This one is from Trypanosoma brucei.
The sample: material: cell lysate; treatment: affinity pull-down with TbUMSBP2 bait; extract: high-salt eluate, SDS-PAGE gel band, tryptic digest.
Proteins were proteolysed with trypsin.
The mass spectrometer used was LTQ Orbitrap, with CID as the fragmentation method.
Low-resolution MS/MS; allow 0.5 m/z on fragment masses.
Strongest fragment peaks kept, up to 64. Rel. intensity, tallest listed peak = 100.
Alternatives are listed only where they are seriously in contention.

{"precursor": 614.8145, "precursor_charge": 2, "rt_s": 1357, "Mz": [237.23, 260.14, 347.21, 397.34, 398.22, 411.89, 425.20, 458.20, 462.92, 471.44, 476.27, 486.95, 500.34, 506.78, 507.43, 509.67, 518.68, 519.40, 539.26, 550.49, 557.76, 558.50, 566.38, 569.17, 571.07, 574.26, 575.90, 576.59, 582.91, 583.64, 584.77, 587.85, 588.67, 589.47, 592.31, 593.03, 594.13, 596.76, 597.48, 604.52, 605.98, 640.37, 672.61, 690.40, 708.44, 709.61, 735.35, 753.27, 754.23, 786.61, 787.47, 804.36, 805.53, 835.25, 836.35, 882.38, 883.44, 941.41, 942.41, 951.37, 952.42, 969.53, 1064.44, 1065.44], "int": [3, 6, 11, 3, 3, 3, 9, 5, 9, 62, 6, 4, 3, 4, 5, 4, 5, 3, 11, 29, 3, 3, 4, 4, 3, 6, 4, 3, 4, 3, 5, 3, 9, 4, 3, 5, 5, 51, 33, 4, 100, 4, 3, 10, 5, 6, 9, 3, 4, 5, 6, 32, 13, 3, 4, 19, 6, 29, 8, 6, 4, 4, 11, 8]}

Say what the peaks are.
[(347.21, "y3"), (476.27, "y4"), (690.40, "y6"), (804.36, "y7"), (941.41, "y8"), (471.44, "y8++"), (506.78, "y9++"), (550.49, "y10++"), (425.20, "b4"), (539.26, "b5"), (640.37, "b6"), (753.27, "b7"), (882.38, "b8"), (969.53, "b9"), (458.20, "y4-H2O"), (787.47, "y7-NH3"), (735.35, "b7-H2O"), (951.37, "b9-H2O"), (1064.44, "b10-H2O"), (605.98, "prec-H2O++"), (805.53, "y7 13C"), (883.44, "b8 13C"), (942.41, "y8 13C")]

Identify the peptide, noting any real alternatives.
[Acetyl]-SSAHNTLESIK
Estimated confidence: very strong, 99%

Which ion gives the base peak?
What appears at m/z 605.98 is prec-H2O++, namely the whole peptide after loss of water.